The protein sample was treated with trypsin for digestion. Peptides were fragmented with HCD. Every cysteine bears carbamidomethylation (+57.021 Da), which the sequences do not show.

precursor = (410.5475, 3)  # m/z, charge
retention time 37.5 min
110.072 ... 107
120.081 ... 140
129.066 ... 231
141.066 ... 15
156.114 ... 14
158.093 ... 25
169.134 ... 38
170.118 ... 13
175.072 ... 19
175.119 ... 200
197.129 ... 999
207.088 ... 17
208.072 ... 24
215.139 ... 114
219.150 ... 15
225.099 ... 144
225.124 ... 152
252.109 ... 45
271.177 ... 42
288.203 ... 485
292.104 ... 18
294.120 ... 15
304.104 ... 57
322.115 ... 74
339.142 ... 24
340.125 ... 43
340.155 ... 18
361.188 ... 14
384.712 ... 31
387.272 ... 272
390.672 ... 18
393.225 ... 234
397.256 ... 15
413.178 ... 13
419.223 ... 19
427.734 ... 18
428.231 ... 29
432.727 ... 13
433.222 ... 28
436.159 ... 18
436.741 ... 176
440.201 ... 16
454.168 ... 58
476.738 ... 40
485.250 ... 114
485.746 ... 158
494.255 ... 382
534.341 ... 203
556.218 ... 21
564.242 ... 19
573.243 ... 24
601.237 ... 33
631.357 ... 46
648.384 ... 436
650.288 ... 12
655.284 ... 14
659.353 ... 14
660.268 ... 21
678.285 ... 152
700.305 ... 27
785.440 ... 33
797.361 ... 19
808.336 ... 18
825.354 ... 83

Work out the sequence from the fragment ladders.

Precursor m/z = 410.5475, charge = 3+, neutral mass = 1228.621 Da.

y ladder, read from the C-terminal end, beginning with water plus a proton (19.018):
y1 175.119: +156.101 = R
y2 288.203: +113.084 = L/I
y3 387.272: +99.069 = V
y4 534.341: +147.069 = F
y5 648.384: +114.043 = N
y6 785.440: +137.056 = H
Intact peptide (MH+) less the final y ion: 444.19 = a gap (residues unknown)

The steps fix (444.19 Da)HNFVLR, where a mass stands for residues that they leave open. Any L could be I.

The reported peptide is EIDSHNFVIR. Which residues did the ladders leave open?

EIDS weighs 444.186, for the gap of 444.19.
Its calculated mass is 1228.620 Da, and the precursor gives 1228.621.

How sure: very high, 99%
Peaks accounted for: y1 at 175.119, y2 at 288.203, y3 at 387.272, y4 at 534.341, y5 at 648.384, y6 at 785.440, y6²⁺ at 393.225, y7²⁺ at 436.741, y8²⁺ at 494.255, y1-NH3 at 158.093, y2-NH3 at 271.177, y5-NH3 at 631.357, y6-NH3²⁺ at 384.712, y7-H2O²⁺ at 427.734, y7-NH3²⁺ at 428.231, y8-H2O²⁺ at 485.250, y8-NH3²⁺ at 485.746, b2-H2O at 225.124, b5-H2O at 564.242, b6-H2O at 678.285, b7-H2O at 825.354, b7-H2O²⁺ at 413.178, a2 at 215.139, internal SH-H2O at 207.088, internal SH at 225.099, internal HN at 252.109, internal DSH-H2O at 322.115, internal SHN at 339.142, internal DSH at 340.125, internal NFV at 361.188, internal DSHN at 454.168, Imm-H at 110.072, Imm-F at 120.081